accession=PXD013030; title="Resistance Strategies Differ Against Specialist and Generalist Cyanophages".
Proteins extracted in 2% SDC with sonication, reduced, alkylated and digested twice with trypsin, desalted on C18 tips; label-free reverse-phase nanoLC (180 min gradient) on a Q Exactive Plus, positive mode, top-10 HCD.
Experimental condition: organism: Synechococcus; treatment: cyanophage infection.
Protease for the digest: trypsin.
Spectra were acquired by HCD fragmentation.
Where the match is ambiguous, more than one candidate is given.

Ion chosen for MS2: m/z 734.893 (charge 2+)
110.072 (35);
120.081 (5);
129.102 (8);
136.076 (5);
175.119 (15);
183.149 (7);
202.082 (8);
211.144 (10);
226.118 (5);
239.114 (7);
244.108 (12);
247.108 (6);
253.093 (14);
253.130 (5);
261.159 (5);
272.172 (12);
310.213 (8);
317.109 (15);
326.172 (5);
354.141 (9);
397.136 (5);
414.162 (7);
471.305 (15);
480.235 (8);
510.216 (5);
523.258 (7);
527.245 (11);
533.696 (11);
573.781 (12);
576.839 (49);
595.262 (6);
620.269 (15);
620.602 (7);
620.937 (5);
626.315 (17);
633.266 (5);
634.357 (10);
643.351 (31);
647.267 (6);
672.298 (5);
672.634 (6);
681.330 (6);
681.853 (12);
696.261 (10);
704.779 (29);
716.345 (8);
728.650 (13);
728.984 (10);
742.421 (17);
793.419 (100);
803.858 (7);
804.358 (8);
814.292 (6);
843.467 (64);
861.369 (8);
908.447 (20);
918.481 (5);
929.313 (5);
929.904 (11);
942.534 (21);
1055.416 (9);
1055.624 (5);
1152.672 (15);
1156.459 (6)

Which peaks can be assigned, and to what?
* 175.119 = y1
* 272.172 = y2
* 471.305 = y4
* 643.351 = y6
* 742.421 = y7
* 843.467 = y8
* 942.534 = y9
* 1055.624 = y10
* 1152.672 = y11
* 576.839 = y11++
* 634.357 = y12++
* 202.082 = b2
* 317.109 = b3
* 414.162 = b4
* 527.245 = b5
* 626.315 = b6
* 397.136 = b4-NH3
* 510.216 = b5-NH3
* 310.213 = PLV internal
* 326.172 = DPL internal

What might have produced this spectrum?
1) SNDPLVTVGDAKPR | 0.99